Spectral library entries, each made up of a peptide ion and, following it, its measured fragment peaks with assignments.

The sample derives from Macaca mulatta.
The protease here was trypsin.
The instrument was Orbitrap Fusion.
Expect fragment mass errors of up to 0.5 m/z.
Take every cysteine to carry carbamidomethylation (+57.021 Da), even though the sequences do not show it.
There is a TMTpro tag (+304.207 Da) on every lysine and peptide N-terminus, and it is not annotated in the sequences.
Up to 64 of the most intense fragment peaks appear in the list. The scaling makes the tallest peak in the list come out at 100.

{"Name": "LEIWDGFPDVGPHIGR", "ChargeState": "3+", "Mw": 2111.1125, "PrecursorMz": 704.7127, "peaks": [
  {"mz": 359.1, "intensity": 5.2},
  {"mz": 368.2, "intensity": 10.2, "assignment": "y7++"},
  {"mz": 423.8, "intensity": 5.6},
  {"mz": 451.4, "intensity": 27.1},
  {"mz": 452.3, "intensity": 4.8},
  {"mz": 474.2, "intensity": 68.9, "assignment": "y9++"},
  {"mz": 474.8, "intensity": 17.3},
  {"mz": 509.7, "intensity": 11.2},
  {"mz": 547.3, "intensity": 10.0, "assignment": "b2+"},
  {"mz": 547.8, "intensity": 6.9, "assignment": "y10++"},
  {"mz": 548.4, "intensity": 5.2},
  {"mz": 550.4, "intensity": 15.5},
  {"mz": 576.3, "intensity": 18.2, "assignment": "y11++"},
  {"mz": 576.8, "intensity": 6.5},
  {"mz": 579.4, "intensity": 20.2, "assignment": "y5+"},
  {"mz": 580.3, "intensity": 13.6},
  {"mz": 583.3, "intensity": 6.8},
  {"mz": 610.4, "intensity": 5.7},
  {"mz": 619.4, "intensity": 5.1, "assignment": "y6-NH3+"},
  {"mz": 636.4, "intensity": 24.2, "assignment": "y6+"},
  {"mz": 637.3, "intensity": 25.8},
  {"mz": 637.8, "intensity": 4.9},
  {"mz": 638.3, "intensity": 5.3},
  {"mz": 638.8, "intensity": 7.9},
  {"mz": 660.5, "intensity": 49.2, "assignment": "b3+"},
  {"mz": 661.2, "intensity": 11.2},
  {"mz": 672.5, "intensity": 7.0},
  {"mz": 674.5, "intensity": 5.8},
  {"mz": 687.1, "intensity": 10.3},
  {"mz": 688.4, "intensity": 29.3},
  {"mz": 689.0, "intensity": 9.9},
  {"mz": 689.3, "intensity": 5.8},
  {"mz": 690.1, "intensity": 4.9},
  {"mz": 692.5, "intensity": 6.0},
  {"mz": 693.0, "intensity": 6.8},
  {"mz": 695.3, "intensity": 7.3},
  {"mz": 695.8, "intensity": 7.0},
  {"mz": 717.4, "intensity": 5.7},
  {"mz": 735.4, "intensity": 6.8, "assignment": "y7+"},
  {"mz": 736.5, "intensity": 5.5},
  {"mz": 737.9, "intensity": 19.1},
  {"mz": 738.4, "intensity": 13.0},
  {"mz": 738.9, "intensity": 5.2},
  {"mz": 739.7, "intensity": 5.4},
  {"mz": 766.4, "intensity": 12.1},
  {"mz": 766.9, "intensity": 8.1},
  {"mz": 767.4, "intensity": 6.4},
  {"mz": 783.9, "intensity": 9.1},
  {"mz": 840.4, "intensity": 9.1},
  {"mz": 846.5, "intensity": 8.7, "assignment": "b4+"},
  {"mz": 850.5, "intensity": 6.7, "assignment": "y8+"},
  {"mz": 884.5, "intensity": 6.8, "assignment": "b13++"},
  {"mz": 941.0, "intensity": 16.9, "assignment": "b14++"},
  {"mz": 941.6, "intensity": 12.1},
  {"mz": 947.6, "intensity": 100.0, "assignment": "y9+"},
  {"mz": 948.5, "intensity": 32.5, "assignment": "y9+ M+1"},
  {"mz": 957.5, "intensity": 9.2},
  {"mz": 961.5, "intensity": 16.1, "assignment": "b5+"},
  {"mz": 981.1, "intensity": 5.4},
  {"mz": 1018.6, "intensity": 39.3, "assignment": "b6+"},
  {"mz": 1019.7, "intensity": 12.3, "assignment": "b6+ M+1"},
  {"mz": 1165.7, "intensity": 44.0, "assignment": "b7+"},
  {"mz": 1166.7, "intensity": 18.6, "assignment": "b7+ M+1"},
  {"mz": 1377.7, "intensity": 7.3, "assignment": "b9+"}
]}
Estimated probability: 0.99